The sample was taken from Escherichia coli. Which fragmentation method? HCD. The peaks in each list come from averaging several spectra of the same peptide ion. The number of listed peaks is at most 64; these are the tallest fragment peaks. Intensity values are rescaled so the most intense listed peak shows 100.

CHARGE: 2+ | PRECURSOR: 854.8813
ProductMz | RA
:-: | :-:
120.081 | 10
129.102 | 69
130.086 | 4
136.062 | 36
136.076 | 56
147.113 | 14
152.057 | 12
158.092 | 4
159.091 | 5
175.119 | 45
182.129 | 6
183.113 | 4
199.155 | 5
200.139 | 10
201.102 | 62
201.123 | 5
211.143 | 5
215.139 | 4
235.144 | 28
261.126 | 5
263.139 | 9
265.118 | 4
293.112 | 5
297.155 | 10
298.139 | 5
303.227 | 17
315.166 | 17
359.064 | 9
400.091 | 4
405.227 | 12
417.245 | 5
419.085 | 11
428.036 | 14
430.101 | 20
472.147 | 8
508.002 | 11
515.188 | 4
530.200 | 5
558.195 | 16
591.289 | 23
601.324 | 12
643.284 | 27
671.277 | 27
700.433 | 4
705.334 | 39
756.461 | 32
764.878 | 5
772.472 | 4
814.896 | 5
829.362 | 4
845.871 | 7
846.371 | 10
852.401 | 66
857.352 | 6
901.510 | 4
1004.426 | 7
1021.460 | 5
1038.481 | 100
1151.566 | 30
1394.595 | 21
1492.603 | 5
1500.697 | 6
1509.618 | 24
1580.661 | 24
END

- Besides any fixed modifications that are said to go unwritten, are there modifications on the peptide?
  Yes. On the peptide: phosphorylation on Y4.

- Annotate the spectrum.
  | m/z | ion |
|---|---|
| 120.081 | F immonium |
| 136.076 | Y immonium |
| 158.092 | y1-17 |
| 159.091 | W immonium |
| 175.119 | y1 |
| 182.129 | b2-18 |
| 183.113 | b2-17 |
| 200.139 | b2 |
| 297.155 | b3-18 |
| 298.139 | b3-17 |
| 315.166 | b3 |
| 359.064 | int(DY(ph)) |
| 405.227 | y3 |
| 430.101 | int(ADY(ph)) |
| 472.147 | int(DY(ph)I) |
| 530.200 | a4 |
| 558.195 | b4 |
| 591.289 | y5 |
| 643.284 | a5 |
| 671.277 | b5 |
| 705.334 | y6 |
| 829.362 | a6 |
| 845.871 | precursor-18^2 |
| 846.371 | precursor-17^2 |
| 852.401 | y7 |
| 857.352 | b6 |
| 1004.426 | b7 |
| 1021.460 | y8-17 |
| 1038.481 | y8 |
| 1151.566 | y9 |
| 1394.595 | y10 |
| 1492.603 | y11-17 |
| 1509.618 | y11 |
| 1580.661 | y12 |

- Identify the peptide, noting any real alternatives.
  KADY(ph)IWFNGEMVR
Confidence: almost certain

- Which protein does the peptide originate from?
  Branched-chain-amino-acid aminotransferase (ilvE, P0AB80), residues 5 to 17.

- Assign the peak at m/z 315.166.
  m/z 315.166, ion b3, the first 3 residues (KAD), charge 1+.

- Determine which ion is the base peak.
  The identity of the m/z 1038.481 peak is y8: the last 8 residues (WFNGEMVR), charge 1+.